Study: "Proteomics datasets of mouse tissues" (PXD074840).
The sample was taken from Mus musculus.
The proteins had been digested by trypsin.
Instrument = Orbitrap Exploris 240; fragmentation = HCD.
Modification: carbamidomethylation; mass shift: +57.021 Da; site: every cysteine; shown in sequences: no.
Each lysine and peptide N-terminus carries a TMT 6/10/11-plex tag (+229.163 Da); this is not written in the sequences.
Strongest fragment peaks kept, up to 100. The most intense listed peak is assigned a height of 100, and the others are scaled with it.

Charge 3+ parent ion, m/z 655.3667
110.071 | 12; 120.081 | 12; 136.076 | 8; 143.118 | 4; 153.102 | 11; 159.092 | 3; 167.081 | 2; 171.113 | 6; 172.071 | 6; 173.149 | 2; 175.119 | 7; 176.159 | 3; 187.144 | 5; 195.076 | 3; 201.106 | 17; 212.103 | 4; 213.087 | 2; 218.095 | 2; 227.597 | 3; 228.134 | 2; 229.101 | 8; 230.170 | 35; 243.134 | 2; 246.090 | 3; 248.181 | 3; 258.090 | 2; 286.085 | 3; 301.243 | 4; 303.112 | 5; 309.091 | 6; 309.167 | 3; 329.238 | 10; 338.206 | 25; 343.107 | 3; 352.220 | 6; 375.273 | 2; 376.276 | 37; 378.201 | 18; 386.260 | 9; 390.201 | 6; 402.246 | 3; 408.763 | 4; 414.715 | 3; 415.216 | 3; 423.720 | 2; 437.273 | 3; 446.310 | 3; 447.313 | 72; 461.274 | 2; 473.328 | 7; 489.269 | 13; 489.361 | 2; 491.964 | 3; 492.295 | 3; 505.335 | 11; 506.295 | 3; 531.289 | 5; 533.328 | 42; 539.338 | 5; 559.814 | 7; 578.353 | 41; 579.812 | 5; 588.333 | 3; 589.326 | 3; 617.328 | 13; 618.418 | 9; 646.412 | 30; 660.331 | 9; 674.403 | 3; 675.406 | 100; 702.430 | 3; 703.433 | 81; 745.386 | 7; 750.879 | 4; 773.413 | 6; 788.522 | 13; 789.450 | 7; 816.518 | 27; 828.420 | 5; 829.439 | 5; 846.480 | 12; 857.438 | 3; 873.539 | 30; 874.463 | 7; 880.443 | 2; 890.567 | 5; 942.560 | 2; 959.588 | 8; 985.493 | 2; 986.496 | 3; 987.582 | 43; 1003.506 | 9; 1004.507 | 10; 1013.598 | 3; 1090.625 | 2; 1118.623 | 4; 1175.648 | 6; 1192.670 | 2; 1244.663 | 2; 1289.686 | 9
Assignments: 675.406 y_4; 703.433 b_5; 447.313 y_2; 987.582 b_8; 533.328 b_3; 578.353 y_3; 376.276 y_1; 230.170 whole tag; 646.412 b_4; 873.539 b_7; 816.518 b_6; 338.206 y_4(2+); 201.106 int(PM-CO); 788.522 a_6; 120.081 imm(F); 505.335 a_3; 329.238 b_1; 1289.686 b_11; 618.418 a_4; 386.260 b_2; 229.101 int(PM); 959.588 a_8; 789.450 y_5; 171.113 int(IG); 1175.648 b_10; 172.071 int(GN); 829.439 y_6-NH3; 303.112 int(GNM); 1118.623 b_9; 301.243 a_1; 212.103 int(NP); 143.118 int(IG-CO); 246.090 int(NM); 228.134 int(GLG); 1090.625 a_9; 218.095 int(NM-CO)
Interpretation: VGFIGLGNMGNPMAK
Probability correct: 0.99
Mods: only the fixed ones | Chemical formula: C82[13C]8H148N20[15N]2O22S2 | Calculated mass: 1963.0789 Da | Error: -0.3 ppm | Matched intensity: 70% | Residues whose order the peaks leave open: none